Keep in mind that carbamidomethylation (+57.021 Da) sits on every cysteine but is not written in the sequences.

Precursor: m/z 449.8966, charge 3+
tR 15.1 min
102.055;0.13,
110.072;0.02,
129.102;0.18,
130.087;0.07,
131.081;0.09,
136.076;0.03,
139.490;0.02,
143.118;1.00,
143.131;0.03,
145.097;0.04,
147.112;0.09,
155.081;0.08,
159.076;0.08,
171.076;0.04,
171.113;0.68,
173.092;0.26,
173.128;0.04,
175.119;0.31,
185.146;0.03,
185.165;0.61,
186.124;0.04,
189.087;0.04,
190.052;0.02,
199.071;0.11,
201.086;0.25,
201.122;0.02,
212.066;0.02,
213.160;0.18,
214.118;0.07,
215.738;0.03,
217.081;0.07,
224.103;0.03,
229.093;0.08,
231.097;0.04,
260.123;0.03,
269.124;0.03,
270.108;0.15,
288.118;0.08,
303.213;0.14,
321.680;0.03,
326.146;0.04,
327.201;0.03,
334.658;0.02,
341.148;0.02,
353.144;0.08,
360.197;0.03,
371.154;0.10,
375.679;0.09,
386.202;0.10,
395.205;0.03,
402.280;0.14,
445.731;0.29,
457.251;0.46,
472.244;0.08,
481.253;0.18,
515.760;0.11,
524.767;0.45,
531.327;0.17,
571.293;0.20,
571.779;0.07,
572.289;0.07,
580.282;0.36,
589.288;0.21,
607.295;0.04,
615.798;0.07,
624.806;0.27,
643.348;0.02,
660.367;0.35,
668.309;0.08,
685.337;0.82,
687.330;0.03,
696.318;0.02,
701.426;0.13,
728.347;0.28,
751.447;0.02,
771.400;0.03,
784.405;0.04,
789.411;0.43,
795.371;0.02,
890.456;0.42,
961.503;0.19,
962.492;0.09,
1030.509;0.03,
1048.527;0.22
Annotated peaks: y1 +R 175.12; y2 +K 303.21; y3 +V 402.28; y4 +E 531.33; y5 +E 660.37; y6 +E 789.41; y6(2+) 395.21; y7 +T 890.46; y7(2+) 445.73; y8 +A 961.50; y8(2+) 481.25; y9 +S 1048.53; y9(2+) 524.77; y10(2+) +E 589.29; y11(2+) +A 624.81; b2 +VA 171.11; y5-18(2+) 321.68; y6-18 771.40; y6-18(2+) 386.20; y8-18(2+) 472.24; y9-18 1030.51; y9-18(2+) 515.76; y10-18(2+) 580.28; y11-18(2+) 615.80; a2 143.12; internal-SA-28 131.08; internal-AT-28 145.10; internal-AT-18 155.08; internal-SA 159.08; internal-AT 173.09; internal-ES-28 189.09; internal-ES-18 199.07; internal-AE 201.09; internal-ES 217.08; internal-TE 231.10; internal-SAT 260.12; internal-AES-18 270.11; internal-AES 288.12; immonium E 102.06
Possible sequences:
1. VAESATEEEVKR [0.99]
Calculated monoisotopic mass: 1346.6678 Da
Error: +0.1 ppm
Bond coverage: 11 of 11
Protein's organism: Nasonia vitripennis
Precursor neutral mass: 1346.668 Da

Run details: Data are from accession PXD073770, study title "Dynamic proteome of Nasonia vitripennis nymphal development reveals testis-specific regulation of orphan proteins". The sample derives from Nasonia vitripennis. The digest was prepared with trypsin. MS/MS acquired on Q Exactive HF.